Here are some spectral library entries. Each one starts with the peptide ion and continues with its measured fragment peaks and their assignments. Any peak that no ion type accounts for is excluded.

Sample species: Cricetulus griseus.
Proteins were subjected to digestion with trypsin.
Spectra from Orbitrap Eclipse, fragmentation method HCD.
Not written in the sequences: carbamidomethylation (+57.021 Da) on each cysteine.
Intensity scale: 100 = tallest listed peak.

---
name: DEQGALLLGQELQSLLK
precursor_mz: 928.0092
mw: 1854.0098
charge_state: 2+
mz_array: [201.124, 242.151, 245.077, 260.195, 355.126, 355.235, 373.135, 430.157, 460.313, 473.199, 484.169, 501.192, 596.268, 614.278, 709.351, 727.361, 830.500, 1015.577, 1128.663, 1241.747]
intensity_array: [7, 8, 16, 9, 8, 8, 12, 15, 15, 8, 8, 32, 7, 18, 8, 21, 10, 100, 68, 42]
annotation: ["internal SL", "internal LQ", "b2", "y2", "b3-H2O", "internal GALL", "b3", "b4", "y4", "a5", "b5-NH3", "b5", "b6-H2O", "b6", "b7-H2O", "b7", "y7", "y9", "y10", "y11"]
Est. probability: 99%

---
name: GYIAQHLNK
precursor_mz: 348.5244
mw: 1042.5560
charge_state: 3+
mz_array: [110.071, 129.102, 130.086, 136.075, 147.113, 157.133, 185.128, 193.097, 251.149, 261.156, 311.670, 337.160, 355.701, 412.243, 511.297, 639.361, 710.394]
intensity_array: [37, 32, 10, 100, 14, 8, 6, 62, 12, 8, 7, 7, 17, 10, 12, 5, 17]
annotation: ["imm. H", "y1-H2O", "y1-NH3", "imm. Y", "y1", "internal IA-CO", "internal IA", "a2", "internal HL", "y2", "y5-NH3++", "internal AQH", "y6++", "y7++", "y4", "y5", "y6"]
Est. probability: 99%

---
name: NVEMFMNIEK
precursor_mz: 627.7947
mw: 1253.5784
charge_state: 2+
mz_array: [147.113, 186.123, 201.124, 214.119, 229.119, 258.145, 343.162, 389.240, 503.280, 634.324, 781.390, 912.428, 1023.455, 1041.475]
intensity_array: [7, 100, 13, 30, 6, 6, 11, 5, 8, 11, 19, 28, 9, 52]
annotation: ["y1", "a2", "internal VE-CO", "b2", "internal VE", "y2-H2O", "b3", "y3", "y4", "y5", "y6", "y7", "y8-H2O", "y8"]
Est. probability: 99%

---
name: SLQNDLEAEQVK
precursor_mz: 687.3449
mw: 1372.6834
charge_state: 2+
mz_array: [147.112, 173.128, 201.123, 374.236, 503.282, 574.321, 578.282, 703.359, 816.444, 931.472, 1045.513, 1156.540, 1173.568]
intensity_array: [33, 100, 41, 14, 16, 56, 52, 56, 38, 25, 69, 26, 24]
annotation: ["y1", "a2", "b2", "y3", "y4", "y5", "y10-H2O++", "y6", "y7", "y8", "y9", "y10-NH3", "y10"]
Est. probability: 99%

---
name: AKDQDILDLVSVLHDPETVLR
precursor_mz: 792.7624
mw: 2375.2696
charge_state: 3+
mz_array: [175.120, 200.140, 201.122, 244.092, 253.092, 315.168, 483.753, 540.297, 558.256, 671.331, 714.413, 739.424, 796.945, 829.445, 831.944, 832.441, 853.479, 899.458, 910.020, 966.496, 1012.539, 1031.564, 1079.583, 1089.092, 1265.691]
intensity_array: [19, 22, 9, 9, 14, 17, 25, 12, 9, 10, 100, 9, 13, 38, 12, 17, 30, 13, 17, 54, 11, 13, 26, 42, 26]
annotation: ["y1", "b2", "internal TV", "internal DQ", "internal HD", "b3", "y8++", "y9++", "b5", "b6", "y6", "y13++", "y14++", "y7", "b15++", "b15++ isotope", "y15++", "b8", "y16++", "y8", "b9", "y18++", "y9", "y19++", "y11"]
Est. probability: 99%